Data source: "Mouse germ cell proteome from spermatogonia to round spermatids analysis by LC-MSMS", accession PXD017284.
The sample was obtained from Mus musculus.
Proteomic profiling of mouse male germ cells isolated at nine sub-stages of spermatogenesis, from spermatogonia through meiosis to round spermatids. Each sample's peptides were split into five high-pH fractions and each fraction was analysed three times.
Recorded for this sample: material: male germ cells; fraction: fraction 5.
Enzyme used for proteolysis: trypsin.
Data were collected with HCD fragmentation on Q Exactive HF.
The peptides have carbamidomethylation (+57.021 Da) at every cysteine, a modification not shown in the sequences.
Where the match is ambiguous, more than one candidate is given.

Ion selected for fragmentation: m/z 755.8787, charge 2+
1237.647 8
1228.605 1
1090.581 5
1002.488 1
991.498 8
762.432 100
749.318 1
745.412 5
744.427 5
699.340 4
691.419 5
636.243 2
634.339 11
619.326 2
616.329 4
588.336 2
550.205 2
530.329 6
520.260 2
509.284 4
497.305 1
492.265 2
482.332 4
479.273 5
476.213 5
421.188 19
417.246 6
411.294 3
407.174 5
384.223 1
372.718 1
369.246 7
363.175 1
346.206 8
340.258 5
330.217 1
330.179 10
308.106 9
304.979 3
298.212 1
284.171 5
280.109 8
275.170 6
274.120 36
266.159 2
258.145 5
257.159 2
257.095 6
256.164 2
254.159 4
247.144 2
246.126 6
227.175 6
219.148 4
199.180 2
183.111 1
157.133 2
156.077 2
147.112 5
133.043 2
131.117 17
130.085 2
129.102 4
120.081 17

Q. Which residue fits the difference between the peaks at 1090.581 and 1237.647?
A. Spacing 147.066 -> phenylalanine (F), residue mass 147.068.

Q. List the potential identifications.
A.
- ICFVNDPRPQHK (confidence 0.99)

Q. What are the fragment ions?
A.
ion	m/z
y1	147.112
y2	284.171
y4	509.284
y6	762.432
y8	991.498
y9	1090.581
y10	1237.647
y10²⁺	619.326
y11²⁺	699.340
b2	274.120
b3	421.188
b4	520.260
b6	749.318
b8	1002.488
y1-H2O	129.102
y1-NH3	130.085
y2-H2O	266.159
y4-NH3	492.265
y6-NH3	745.412
a2	246.126
internal FV-CO	219.148
internal FV	247.144
internal PR	254.159
internal CF-CO	280.109
internal CF	308.106
internal PQH	363.175
internal CFV	407.174
internal FVND	476.213
internal PRPQ	479.273
internal PRPQH	616.329
imm F	120.081
imm C(cam)	133.043

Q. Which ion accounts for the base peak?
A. m/z 762.432 is identified as y6, representing the last 6 residues (PRPQHK), charge 1+.

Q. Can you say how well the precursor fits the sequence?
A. Using the theoretical m/z of 755.8828, one obtains an error of -5.4 ppm.

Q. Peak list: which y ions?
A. y1, y2, y4, y6, y8, y9, y10 and y11.